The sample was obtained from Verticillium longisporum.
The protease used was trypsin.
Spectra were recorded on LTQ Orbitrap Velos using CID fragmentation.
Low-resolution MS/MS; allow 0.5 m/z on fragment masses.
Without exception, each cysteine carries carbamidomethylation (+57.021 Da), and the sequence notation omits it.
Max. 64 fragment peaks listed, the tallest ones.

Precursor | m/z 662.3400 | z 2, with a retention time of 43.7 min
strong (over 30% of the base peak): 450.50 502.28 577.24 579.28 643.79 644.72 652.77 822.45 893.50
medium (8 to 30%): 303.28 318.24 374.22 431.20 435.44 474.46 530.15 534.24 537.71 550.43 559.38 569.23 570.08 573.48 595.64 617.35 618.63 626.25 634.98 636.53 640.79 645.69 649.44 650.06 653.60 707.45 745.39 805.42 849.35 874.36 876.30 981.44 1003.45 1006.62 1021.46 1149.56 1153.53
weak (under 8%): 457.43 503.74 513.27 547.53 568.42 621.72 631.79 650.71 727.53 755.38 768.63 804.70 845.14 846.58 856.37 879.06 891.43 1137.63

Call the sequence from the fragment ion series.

Precursor (2+) at m/z 662.3400: neutral mass 1322.665 Da.

Start at 19.018 (water plus a proton) and follow the y series from the C-terminus:
y2 303.28: +284.26 = a gap that could be F + H, or H + M(+15.99), or K/Q + R
y3 450.50: +147.22 = F
y4 579.28: +128.78 = E
y5 707.45: +128.17 = K/Q
y6 822.45: +115.00 = D
y7 893.50: +71.05 = A
y8 1006.62: +113.12 = L/I
y9 1153.53: +146.91 = F
Gap between the last y ion and the whole peptide (MH+): 170.14 = a gap that could be A + V, or G + L/I

From the N-terminus, the b series, with one proton (1.007) as its origin:
b(n) 318.24: +317.23 = a gap that could be M + W
b(n) 431.20: +112.96 = L/I
b(n) 502.28: +71.08 = A
b(n) 617.35: +115.07 = D
b(n) 745.39: +128.04 = K/Q
b(n) 874.36: +128.97 = E
b(n) 1021.46: +147.10 = F
b(n) 1149.56: +128.10 = K/Q
Last b ion to whole peptide (MH+, less water): 156.10 = R

These steps get as far as <170.14>FLAD(K/Q)EF(K/Q)R, leaving the gaps open. I and L are not distinguished.

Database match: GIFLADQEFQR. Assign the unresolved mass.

GI weighs 170.106, for the gap of 170.14.
Whole peptide: calculated 1322.662 Da, measured 1322.665.

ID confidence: 0.99
Ion assignments: 893.50 (y7) | 822.45 (y6) | 577.24 (y9²⁺) | 502.28 (b5) | 579.28 (y4) | 450.50 (y3) | 1021.46 (b9) | 874.36 (b8) | 1149.56 (b10) | 707.45 (y5) | 1006.62 (y8) | 617.35 (b6) | 745.39 (b7) | 805.42 (y6-NH3) | 303.28 (y2) | 431.20 (b4) | 318.24 (b3) | 1153.53 (y9) | 1003.45 (b9-H2O) | 568.42 (y9-H2O²⁺) | 503.74 (y8²⁺) | 727.53 (b7-H2O) | 856.37 (b8-H2O) | 846.58 (a8)